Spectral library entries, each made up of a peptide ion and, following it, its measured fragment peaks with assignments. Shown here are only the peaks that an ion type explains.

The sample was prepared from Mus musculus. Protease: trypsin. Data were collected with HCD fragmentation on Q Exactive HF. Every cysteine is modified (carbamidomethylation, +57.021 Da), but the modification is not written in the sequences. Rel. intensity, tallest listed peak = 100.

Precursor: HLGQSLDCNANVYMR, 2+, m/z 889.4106
175.119	11	y1
223.156	64	a2
251.150	88	b2
290.162	10	b3-H2O
436.230	8	b4
469.222	11	y3
523.263	5	b5
568.287	7	y4
682.339	6	y5
753.372	6	y6
755.326	8	y13-H2O 2+
880.406	8	precursor-H2O 2+
880.899	24	precursor-NH3 2+
1027.445	30	y8
1142.474	23	y9
1255.562	18	y10
1342.591	27	y11
1470.643	6	y12
1527.671	100	y13
1640.755	15	y14
Chance of being right: 99%

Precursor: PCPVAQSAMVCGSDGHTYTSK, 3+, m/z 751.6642
169.134	24	PV-CO internal
197.129	21	PV internal
230.096	74	a2
258.091	100	b2
287.135	9	AQS internal
335.191	14	y3
396.223	15	PVAQ internal
397.188	11	y7 2+
498.256	13	y4
554.293	16	PVAQSA internal
599.304	17	y5
606.752	17	y11 2+
653.305	12	b6
722.330	13	b7-H2O
793.379	22	y7
794.364	13	b8-NH3
811.376	34	b8
908.415	15	y8
942.414	15	b9
989.950	11	y19-NH3 2+
995.441	14	y9
998.446	33	y19 2+
1052.458	54	y10
1195.477	11	y11-NH3
1212.491	52	y11
1311.564	20	y12
1442.596	15	y13
Chance of being right: 99%

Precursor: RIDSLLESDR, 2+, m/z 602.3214
157.109	16	y1-H2O
158.093	13	y1-NH3
175.119	100	y1
273.121	9	y2-NH3
290.147	14	y2
360.152	8	y3-NH3
368.194	8	b3-NH3
377.178	33	y3
385.220	54	b3
472.252	9	b4
488.214	19	y4-H2O
585.338	10	b5
593.807	98	precursor-NH3 2+
619.304	8	y5
670.428	8	a6
698.420	20	b6
732.395	7	y6
819.422	58	y7
827.464	37	b7
934.449	17	y8
1012.500	8	b9-NH3
1029.522	59	b9
1047.530	31	y9
Chance of being right: 99%

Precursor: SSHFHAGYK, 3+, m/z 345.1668
147.077	73	a2
147.113	82	y1
175.072	24	b2
312.131	29	b3
316.156	36	y8 3+
334.152	36	b6 2+
367.200	64	y3
430.216	40	y7 2+
438.235	100	y4
575.296	41	y5
722.362	48	y6
Chance of being right: 99%